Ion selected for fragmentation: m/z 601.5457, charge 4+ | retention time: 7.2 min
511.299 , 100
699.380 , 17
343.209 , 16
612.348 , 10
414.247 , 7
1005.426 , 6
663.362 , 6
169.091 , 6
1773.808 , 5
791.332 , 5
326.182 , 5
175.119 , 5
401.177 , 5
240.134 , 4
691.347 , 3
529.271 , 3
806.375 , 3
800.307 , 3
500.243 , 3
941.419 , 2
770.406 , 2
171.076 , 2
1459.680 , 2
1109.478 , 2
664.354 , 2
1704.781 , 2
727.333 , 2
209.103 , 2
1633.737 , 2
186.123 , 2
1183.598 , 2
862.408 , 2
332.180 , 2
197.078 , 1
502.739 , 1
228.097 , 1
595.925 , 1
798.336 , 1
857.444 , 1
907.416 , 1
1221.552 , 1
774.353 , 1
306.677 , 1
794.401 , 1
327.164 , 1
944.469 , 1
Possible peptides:
- REDKM[Oxidation]DVDSKPAASSASTPAPAR: firm, 99%
PTMs: oxidation on M5
Formula: C97H163N31O38S
Calculated mass: 2402.1496 Da
Share of listed intensity explained: 81%
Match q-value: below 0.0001
Taxon: Sordaria macrospora
Ions assigned:
511.299 , 100 "y5"
699.380 , 17 "y7"
343.209 , 16 "y3"
612.348 , 10 "y6"
414.247 , 7 "y4"
1005.426 , 6 "b8"
663.362 , 6 "?"
169.091 , 6 "?"
1773.808 , 5 "b17-H2O"
791.332 , 5 "b6"
326.182 , 5 "y3-NH3"
175.119 , 5 "y1"
401.177 , 5 "b3"
240.134 , 4 "int(PAA)"
691.347 , 3 "y15-NH3^2+"
529.271 , 3 "b4"
806.375 , 3 "?"
800.307 , 3 "?"
500.243 , 3 "?"
941.419 , 2 "?"
770.406 , 2 "y8"
171.076 , 2 "?"
1459.680 , 2 "b13"
1109.478 , 2 "?"
664.354 , 2 "?"
1704.781 , 2 "b16"
727.333 , 2 "b6-CH4SO"
209.103 , 2 "?"
1633.737 , 2 "b15"
186.123 , 2 "?"
1183.598 , 2 "y13"
862.408 , 2 "?"
332.180 , 2 "?"
197.078 , 1 "?"
502.739 , 1 "?"
228.097 , 1 "?"
595.925 , 1 "?"
798.336 , 1 "?"
857.444 , 1 "y9"
907.416 , 1 "?"
1221.552 , 1 "?"
774.353 , 1 "?"
306.677 , 1 "y6^2+"
794.401 , 1 "?"
327.164 , 1 "int(PAAS)"
944.469 , 1 "y10"

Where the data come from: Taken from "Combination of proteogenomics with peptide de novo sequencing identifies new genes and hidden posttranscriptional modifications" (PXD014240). The sample analysed here came from Sordaria macrospora. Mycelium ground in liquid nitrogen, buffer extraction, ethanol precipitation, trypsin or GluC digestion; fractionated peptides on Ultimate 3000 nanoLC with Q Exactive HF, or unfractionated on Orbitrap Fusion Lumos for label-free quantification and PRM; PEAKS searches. Conditions of this sample: strain: R19027 (wild type); genotype: wild type; genome: PRJNA391581; material: mycelium; time: 7 days; medium: BMM liquid medium; method: trypsin digestion, pH 8. The proteins underwent trypsin digestion.